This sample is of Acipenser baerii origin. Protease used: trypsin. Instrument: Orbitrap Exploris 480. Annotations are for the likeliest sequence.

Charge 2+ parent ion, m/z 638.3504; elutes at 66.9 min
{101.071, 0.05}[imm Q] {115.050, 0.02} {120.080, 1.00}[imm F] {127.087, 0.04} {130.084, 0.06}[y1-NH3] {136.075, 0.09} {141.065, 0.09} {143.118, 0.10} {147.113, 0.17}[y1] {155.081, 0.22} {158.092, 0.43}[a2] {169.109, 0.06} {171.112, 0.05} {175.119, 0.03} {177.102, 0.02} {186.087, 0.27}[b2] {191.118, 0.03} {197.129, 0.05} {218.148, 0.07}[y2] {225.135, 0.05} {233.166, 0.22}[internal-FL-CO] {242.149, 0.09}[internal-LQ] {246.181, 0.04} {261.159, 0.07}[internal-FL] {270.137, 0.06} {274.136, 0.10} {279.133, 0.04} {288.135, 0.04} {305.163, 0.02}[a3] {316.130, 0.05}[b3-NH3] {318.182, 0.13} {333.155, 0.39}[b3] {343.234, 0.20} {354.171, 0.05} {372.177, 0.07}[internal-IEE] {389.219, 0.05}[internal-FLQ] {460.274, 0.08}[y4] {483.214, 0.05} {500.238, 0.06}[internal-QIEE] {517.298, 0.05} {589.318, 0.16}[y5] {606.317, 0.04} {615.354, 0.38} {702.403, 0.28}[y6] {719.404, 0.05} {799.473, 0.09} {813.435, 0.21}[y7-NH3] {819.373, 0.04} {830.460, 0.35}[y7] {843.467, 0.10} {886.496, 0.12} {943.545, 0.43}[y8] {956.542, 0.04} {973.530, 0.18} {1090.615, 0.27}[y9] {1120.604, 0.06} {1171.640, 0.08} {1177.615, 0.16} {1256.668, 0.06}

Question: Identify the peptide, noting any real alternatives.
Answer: NAFLQIEELAK
How sure: 0.99

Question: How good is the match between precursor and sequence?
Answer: Calculation gives m/z 638.3508, hence an error of -0.6 ppm.

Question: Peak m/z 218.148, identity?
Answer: It is y2 at m/z 218.148: the last 2 residues (AK), charge 1+.